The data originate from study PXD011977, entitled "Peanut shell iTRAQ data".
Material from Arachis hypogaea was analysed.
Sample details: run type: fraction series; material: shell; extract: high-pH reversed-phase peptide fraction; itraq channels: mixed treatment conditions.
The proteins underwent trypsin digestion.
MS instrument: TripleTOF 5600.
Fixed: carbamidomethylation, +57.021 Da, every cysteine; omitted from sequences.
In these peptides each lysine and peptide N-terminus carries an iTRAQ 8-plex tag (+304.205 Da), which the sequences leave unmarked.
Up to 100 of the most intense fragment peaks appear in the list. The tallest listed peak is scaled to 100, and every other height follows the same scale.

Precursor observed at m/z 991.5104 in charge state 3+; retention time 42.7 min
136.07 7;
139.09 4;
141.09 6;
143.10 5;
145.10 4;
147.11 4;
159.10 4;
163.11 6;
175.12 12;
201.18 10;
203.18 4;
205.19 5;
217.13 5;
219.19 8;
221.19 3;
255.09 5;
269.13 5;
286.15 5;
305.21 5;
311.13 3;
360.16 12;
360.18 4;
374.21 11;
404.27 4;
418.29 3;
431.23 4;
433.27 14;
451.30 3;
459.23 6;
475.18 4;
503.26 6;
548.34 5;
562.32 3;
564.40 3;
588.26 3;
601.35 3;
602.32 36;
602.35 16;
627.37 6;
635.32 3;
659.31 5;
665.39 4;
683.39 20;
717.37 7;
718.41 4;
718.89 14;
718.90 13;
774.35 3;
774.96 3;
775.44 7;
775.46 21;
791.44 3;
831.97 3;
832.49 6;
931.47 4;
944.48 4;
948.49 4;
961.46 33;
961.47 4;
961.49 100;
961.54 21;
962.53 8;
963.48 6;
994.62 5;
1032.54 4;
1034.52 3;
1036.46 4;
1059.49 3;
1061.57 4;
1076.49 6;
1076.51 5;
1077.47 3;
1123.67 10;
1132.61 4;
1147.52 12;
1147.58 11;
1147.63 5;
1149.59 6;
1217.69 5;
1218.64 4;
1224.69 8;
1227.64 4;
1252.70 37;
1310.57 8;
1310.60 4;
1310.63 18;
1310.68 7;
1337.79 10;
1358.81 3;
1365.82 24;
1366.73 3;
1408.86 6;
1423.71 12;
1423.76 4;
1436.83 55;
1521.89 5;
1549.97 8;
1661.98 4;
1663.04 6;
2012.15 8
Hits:
1. QKEEELALLYADPFDVEAQR (secure)
PTMs: only the fixed ones | Molecular formula: C119[13C]14H210N32[15N]2O42 | Calculated monoisotopic mass: 2971.5752 Da | Error: -22.1 ppm | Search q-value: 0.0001 | Order not shown by the fragments: K2-E3, P13-D15, A18-Q19
Assigned peaks: y1 +R 175.12; y3 +AQ 374.21; y4 +E 503.26; y5 +V 602.32; y8 +PFD 961.47; y9 +D 1076.49; y10 +A 1147.52; y11 +Y 1310.60; y12 +L 1423.71; b1 +Q 433.27; b3 +KE 994.62; b4 +E 1123.67; b5 +E 1252.70; b6²⁺ +L 683.39; b7 +A 1436.83; b7²⁺ 718.90; b8²⁺ +L 775.46; b12 2012.15; y2-NH3 286.15; y9-NH3 1059.49; int. DPF 360.16; int. DPFD 475.18; immonium Y 136.07